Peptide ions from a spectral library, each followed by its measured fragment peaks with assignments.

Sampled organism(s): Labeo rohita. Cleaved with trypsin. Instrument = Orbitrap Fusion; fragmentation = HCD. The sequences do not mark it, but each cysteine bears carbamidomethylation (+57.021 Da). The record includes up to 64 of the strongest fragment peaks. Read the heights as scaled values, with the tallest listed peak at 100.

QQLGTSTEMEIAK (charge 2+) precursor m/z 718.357
[120.079,14.0]
[127.085,11.4]
[129.065,16.5]
[129.101,27.9] "y1-H2O"
[130.085,12.7] "y1-NH3"
[136.074,12.2]
[146.091,17.4]
[147.112,32.2] "y1"
[157.132,12.0]
[158.090,11.4]
[173.475,100.0]
[175.118,25.1]
[185.164,27.2]
[199.106,12.1]
[200.138,10.7] "y2-H2O"
[213.158,20.1]
[218.149,29.3] "y2"
[227.101,12.8]
[228.133,11.0]
[239.111,24.0] "b2-H2O"
[240.096,57.5] "b2-NH3"
[257.122,25.3] "b2"
[258.107,17.5]
[331.233,14.9] "y3"
[352.196,11.2] "b3-H2O"
[353.179,13.6] "b3-NH3"
[388.161,16.9]
[460.239,24.4]
[524.749,10.8] "y10-H2O^2"
[526.700,16.9]
[542.254,10.2]
[591.315,9.8] "y5"
[597.279,10.9]
[626.764,60.8]
[644.435,11.4]
[665.794,11.5]
[692.320,10.1]
[700.362,16.9]
[700.845,14.4]
[708.884,21.2]
[709.353,73.3] "precursor-H2O^2"
[710.345,16.6]
[720.345,10.9] "y6"
[782.359,16.2]
[794.457,34.4]
[821.397,11.8] "y7"
[827.372,9.7] "b8-H2O"
[850.371,10.7]
[908.429,33.1] "y8"
[935.401,13.8]
[1009.473,21.0] "y9"
[1026.427,30.3]
[1036.445,13.9]
[1048.481,12.8] "y10-H2O"
[1052.396,34.6]
[1053.382,11.7]
[1066.500,72.4] "y10"
[1078.604,17.4]
[1087.470,16.4] "b10-H2O"
[1155.466,18.0]
[1165.593,12.4]
[1179.585,43.4] "y11"
[1223.457,17.1]
[1252.532,17.9]
Probability correct: 99%

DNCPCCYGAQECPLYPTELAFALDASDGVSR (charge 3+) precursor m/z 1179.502
[133.042,12.5] "immonium C(cam)"
[136.074,19.8] "immonium Y"
[173.460,13.7]
[173.478,75.4]
[175.117,10.9] "y1"
[181.095,14.5] "int PT-H2O"
[183.148,28.8] "int PL-CO"
[199.106,9.4] "int PT"
[211.142,23.8] "int PL"
[247.102,7.4]
[258.087,8.4] "int CP"
[262.148,23.7] "y2"
[310.137,25.1] "int PTE-H2O"
[328.148,41.6] "int PTE"
[371.172,16.2] "int CPL"
[374.204,9.6] "int PLY"
[390.105,20.2] "b3"
[413.235,10.4]
[418.128,14.2]
[418.238,57.0] "y4"
[441.230,28.5] "int PTEL"
[484.274,10.5]
[494.259,9.5]
[512.268,30.0] "int PTELA"
[533.264,11.6] "y5"
[546.188,7.3]
[620.296,23.8] "y6"
[631.338,7.1]
[647.181,10.7] "b5"
[659.332,21.5] "int PTELAF"
[675.321,7.1]
[691.332,60.1] "y7"
[709.248,12.1]
[730.367,15.9]
[806.355,86.5] "y8"
[807.215,8.5] "b6"
[824.904,15.4] "y16^2"
[825.403,21.8] "y16^2+i"
[837.288,11.0]
[906.436,19.0] "y17^2"
[919.434,87.5] "y9"
[953.249,8.8] "b7-NH3"
[966.333,10.9]
[970.273,17.9] "b7"
[990.475,75.9] "y10"
[1011.504,8.6] "y19^2"
[1011.998,13.3] "y19^2+i"
[1081.302,8.7] "b9-NH3"
[1098.346,20.4] "b9"
[1099.331,12.1]
[1126.363,10.7]
[1137.541,100.0] "y11"
[1208.576,60.2] "y12"
[1226.376,8.0] "b10"
[1227.401,8.6]
[1321.656,26.3] "y13"
[1355.429,17.2] "b11"
[1371.798,7.3]
[1450.696,12.4] "y14"
[1451.731,7.4]
[1515.457,16.3] "b12"
[1631.768,6.8] "y16-NH3"
[1648.796,79.5] "y16"
[1889.676,9.3]
Probability correct: 99%

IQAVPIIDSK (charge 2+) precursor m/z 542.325
[110.070,7.9]
[120.079,15.1]
[129.065,4.0]
[129.100,9.7] "y1-H2O"
[131.116,23.2]
[136.074,17.9]
[143.116,13.4] "int AV-CO"
[147.111,6.0] "y1"
[155.079,2.8]
[171.111,6.9] "int AV"
[173.471,20.3]
[175.117,6.7]
[183.147,9.9] "int PI-CO"
[197.126,3.5] "int VP"
[200.100,4.7] "int QA"
[201.122,3.5]
[208.095,4.2]
[211.141,9.6] "int PI"
[225.121,16.4] "b2-NH3"
[234.142,14.5] "y2"
[242.147,51.8] "b2"
[265.116,11.7]
[293.109,9.1]
[299.169,6.1] "int QAV"
[312.175,3.4]
[313.184,45.4] "b3"
[324.223,6.4] "int PII"
[336.697,11.7] "y6^2"
[349.168,16.7] "y3"
[359.705,3.6]
[381.242,2.8]
[384.258,5.3]
[398.161,3.0]
[435.240,3.5]
[439.251,22.7] "int PIID"
[462.252,16.6] "y4"
[476.773,12.5] "y9-H2O^2"
[526.285,3.7] "int PIIDS"
[575.332,3.3] "y5"
[617.368,6.3]
[619.811,3.3]
[620.324,5.7]
[621.342,5.2]
[654.375,5.7] "y6-H2O"
[672.388,100.0] "y6"
[672.518,4.1]
[677.326,5.2]
[716.435,7.3]
[717.420,3.5]
[718.399,12.1]
[762.872,3.4]
[771.455,17.2] "y7"
[772.446,6.4]
[788.435,3.3]
[789.436,7.9]
[829.524,4.3]
[830.404,7.3]
[842.492,60.4] "y8"
[918.486,3.4]
[943.495,6.4]
[953.520,12.7] "y9-NH3"
[970.542,3.4] "y9"
[976.596,3.2]
[1080.541,3.2]
Probability correct: 99%